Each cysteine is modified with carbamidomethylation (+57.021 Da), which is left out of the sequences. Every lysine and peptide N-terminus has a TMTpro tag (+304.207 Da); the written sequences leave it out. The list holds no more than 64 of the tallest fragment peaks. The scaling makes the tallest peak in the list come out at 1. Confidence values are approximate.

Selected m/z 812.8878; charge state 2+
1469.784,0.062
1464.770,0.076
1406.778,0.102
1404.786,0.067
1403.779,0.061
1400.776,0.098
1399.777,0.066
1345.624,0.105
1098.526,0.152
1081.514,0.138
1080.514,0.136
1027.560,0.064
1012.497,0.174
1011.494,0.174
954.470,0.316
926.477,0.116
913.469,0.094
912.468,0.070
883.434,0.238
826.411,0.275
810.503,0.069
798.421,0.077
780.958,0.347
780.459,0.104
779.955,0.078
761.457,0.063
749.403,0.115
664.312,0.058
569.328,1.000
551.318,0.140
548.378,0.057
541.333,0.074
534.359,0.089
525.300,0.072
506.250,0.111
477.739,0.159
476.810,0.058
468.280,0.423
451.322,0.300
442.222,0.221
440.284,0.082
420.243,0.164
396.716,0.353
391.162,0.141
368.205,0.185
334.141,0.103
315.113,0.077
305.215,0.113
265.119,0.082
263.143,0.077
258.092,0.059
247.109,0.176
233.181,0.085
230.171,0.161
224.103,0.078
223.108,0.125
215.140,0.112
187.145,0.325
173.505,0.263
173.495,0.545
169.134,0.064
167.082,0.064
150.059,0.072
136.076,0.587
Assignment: YTPCGAGSYTIM 99%
PTMs: only the fixed ones
Mass error: +0.8 ppm
Backbone bonds with an ion: 9 of 11
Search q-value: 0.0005
Organism: Mus musculus
Measured neutral mass: 1623.761 Da
Termini: one end was not made by the enzyme
Stretches of unproven order: P3-C4, Y9-T10
What each peak is:
136.076,imm(Y)
150.059,y1
263.143,y2
305.215,intact tag
315.113,int. PCG
440.284,a1
468.280,b1
541.333,a2
551.318,b2-H2O
569.328,b2
798.421,a4
826.411,b4
883.434,b5
926.477,a6
954.470,b6
1011.494,b7
1012.497,b7 M+1
1080.514,b8-H2O
1081.514,b8-H2O M+1
1098.526,b8

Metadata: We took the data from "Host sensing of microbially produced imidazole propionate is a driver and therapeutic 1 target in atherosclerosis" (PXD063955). Sampled organism(s): Mus musculus. Protease used: trypsin. Run on Orbitrap Fusion, fragmented with HCD.